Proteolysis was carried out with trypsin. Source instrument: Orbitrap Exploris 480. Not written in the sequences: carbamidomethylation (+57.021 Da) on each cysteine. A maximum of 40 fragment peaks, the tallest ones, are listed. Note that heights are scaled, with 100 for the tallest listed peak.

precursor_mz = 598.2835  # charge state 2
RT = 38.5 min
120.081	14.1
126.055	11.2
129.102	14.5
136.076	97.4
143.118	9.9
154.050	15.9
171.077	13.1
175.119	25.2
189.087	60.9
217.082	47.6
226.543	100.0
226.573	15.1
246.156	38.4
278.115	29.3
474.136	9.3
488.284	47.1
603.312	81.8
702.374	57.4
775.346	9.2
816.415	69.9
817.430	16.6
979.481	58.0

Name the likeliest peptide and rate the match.
SEYNVDLEAR 99%

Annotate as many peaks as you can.
175.119 is y1 | 246.156 is y2 | 488.284 is y4 | 603.312 is y5 | 702.374 is y6 | 816.415 is y7 | 979.481 is y8 | 217.082 is b2 | 189.087 is a2 | 278.115 is int. YN | 136.076 is imm Y